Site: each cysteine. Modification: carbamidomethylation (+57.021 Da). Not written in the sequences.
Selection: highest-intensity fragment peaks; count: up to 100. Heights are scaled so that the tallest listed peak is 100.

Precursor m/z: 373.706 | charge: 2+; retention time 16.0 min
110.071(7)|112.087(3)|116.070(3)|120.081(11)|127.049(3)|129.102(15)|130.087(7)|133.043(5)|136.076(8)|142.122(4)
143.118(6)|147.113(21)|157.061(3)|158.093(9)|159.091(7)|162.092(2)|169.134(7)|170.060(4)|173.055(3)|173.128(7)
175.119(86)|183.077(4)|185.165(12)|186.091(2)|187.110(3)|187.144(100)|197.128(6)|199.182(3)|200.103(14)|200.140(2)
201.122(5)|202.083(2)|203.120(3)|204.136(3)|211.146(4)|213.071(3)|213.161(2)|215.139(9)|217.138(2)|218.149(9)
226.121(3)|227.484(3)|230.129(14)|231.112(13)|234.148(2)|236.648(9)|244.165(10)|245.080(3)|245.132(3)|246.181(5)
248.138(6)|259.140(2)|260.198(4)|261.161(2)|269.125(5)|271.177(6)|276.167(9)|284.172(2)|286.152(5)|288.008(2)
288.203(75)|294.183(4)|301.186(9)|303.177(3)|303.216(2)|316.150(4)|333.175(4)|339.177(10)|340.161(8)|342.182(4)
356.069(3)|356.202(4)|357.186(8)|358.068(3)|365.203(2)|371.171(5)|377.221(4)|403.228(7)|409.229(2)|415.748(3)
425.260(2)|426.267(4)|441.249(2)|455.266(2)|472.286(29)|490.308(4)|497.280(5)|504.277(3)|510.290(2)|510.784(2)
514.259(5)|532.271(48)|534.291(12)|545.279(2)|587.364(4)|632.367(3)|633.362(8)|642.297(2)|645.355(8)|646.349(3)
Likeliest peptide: TLQAEGK (0.85)
Modified residues: none; Chemical formula: C31H55N9O12; Theoretical neutral mass: 745.3970 Da; Cleavages seen: 5 of 6; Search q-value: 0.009; Organism: Bos taurus; Neutral mass: 745.397 Da; Order not shown by the fragments: Q3-A4
Explained peaks: 187.144 [a(2)] | 532.271 [y(5)] | 147.113 [y(1)] | 129.102 [y(1)-H2O] | 215.139 [b(2)] | 645.355 [y(6)] | 130.087 [y(1)-NH3] | 197.128 [b(2)-H2O] | 514.259 [y(5)-H2O] | 333.175 [y(3)] | 316.150 [y(3)-NH3] | 204.136 [y(2)] | 187.110 [y(2)-NH3]

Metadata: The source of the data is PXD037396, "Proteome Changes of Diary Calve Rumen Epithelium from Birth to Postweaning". The sample was taken from Bos taurus. Sample conditions: strain: Holstein; material: rumen epithelium. Cleaved with trypsin. MS instrument: Q Exactive HF | fragmentation: HCD.